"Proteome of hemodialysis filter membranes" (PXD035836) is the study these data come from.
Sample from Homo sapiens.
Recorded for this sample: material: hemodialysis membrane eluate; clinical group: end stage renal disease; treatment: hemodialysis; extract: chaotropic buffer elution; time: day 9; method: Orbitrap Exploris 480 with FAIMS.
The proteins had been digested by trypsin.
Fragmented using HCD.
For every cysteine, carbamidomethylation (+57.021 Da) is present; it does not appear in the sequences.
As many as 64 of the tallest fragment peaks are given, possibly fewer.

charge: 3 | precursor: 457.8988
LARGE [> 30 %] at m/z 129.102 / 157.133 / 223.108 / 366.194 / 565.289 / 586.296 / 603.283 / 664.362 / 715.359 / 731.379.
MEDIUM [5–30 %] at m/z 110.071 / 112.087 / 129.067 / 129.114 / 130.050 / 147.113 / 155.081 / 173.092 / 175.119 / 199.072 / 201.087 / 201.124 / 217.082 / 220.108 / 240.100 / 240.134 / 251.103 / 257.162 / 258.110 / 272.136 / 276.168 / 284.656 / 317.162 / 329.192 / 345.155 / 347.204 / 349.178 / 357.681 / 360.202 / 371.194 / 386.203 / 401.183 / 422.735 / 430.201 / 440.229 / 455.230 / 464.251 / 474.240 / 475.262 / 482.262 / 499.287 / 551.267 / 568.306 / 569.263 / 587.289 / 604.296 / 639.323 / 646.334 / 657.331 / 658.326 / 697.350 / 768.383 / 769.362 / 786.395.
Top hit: KQELSEAE[Dehydrated]QATR, good, 85%; alternatively other, speculative, 15%
PTMs: dehydration on E8
Chemical formula: C56H94N18O22
Theoretical neutral mass: 1370.6790 Da
Error: -3.2 ppm
Organism: Homo sapiens
Explained peaks:
y5: 586.296
b6: 715.359
y1: 175.119
b5-H2O: 568.306
b7: 786.395
y5-NH3: 569.263
b4: 499.287
b3: 386.203
y3-H2O: 329.192
y3: 347.204
b6-H2O: 697.350
y6: 657.331
b7-H2O: 768.383
b2-NH3: 240.134
y4: 475.262
internal QEL: 371.194
y2: 276.168
b2: 257.162
b4-NH3: 482.262
b6-H2O 2+: 349.178
immonium R-NH3: 112.087
y6-H2O: 639.323
immonium R: 129.114
b5-H2O 2+: 284.656